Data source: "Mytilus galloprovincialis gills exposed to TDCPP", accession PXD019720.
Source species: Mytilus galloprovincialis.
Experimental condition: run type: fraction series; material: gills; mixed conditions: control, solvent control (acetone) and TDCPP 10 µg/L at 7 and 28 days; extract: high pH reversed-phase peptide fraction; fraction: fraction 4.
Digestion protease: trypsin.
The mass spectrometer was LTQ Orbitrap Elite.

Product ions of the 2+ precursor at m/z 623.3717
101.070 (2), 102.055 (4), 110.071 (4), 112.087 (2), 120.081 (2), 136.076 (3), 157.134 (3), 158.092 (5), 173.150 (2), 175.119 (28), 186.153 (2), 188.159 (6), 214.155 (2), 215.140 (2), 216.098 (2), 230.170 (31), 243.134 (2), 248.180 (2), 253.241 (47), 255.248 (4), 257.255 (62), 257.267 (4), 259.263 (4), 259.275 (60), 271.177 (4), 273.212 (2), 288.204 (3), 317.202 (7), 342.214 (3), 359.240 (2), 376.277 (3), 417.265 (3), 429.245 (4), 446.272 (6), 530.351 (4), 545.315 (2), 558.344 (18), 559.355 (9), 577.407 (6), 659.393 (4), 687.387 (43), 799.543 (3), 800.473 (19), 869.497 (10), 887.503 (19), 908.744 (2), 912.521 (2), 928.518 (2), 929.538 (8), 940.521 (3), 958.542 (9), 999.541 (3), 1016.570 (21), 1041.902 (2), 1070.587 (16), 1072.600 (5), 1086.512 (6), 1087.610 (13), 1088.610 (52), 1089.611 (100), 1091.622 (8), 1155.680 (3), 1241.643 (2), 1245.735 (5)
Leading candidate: (tmt)-SQLEISAIR - very high, 99%
PTMs: a TMT 6/10/11-plex tag on the N-terminus
Theoretical neutral mass: 1244.7291 Da
Backbone bonds with an ion: 7 of 8
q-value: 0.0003
Species: Mytilus galloprovincialis
Order taken from the database: Q2-L3
Marked peaks: 101.070 is imm. Q, 102.055 is imm. E, 112.087 is imm. R-NH3, 158.092 is y1-NH3, 175.119 is y1, 230.170 is cleaved tag, 271.177 is y2-NH3, 288.204 is y2, 317.202 is b1, 342.214 is y3-NH3, 359.240 is y3, 417.265 is a2, 429.245 is y4-NH3, 446.272 is y4, 530.351 is a3, 558.344 is b3, 559.355 is y5, 659.393 is a4, 687.387 is b4, 800.473 is b5, 869.497 is b6-H2O, 887.503 is b6, 912.521 is y8-NH3, 929.538 is y8, 940.521 is b7-H2O, 958.542 is b7, 1245.735 is p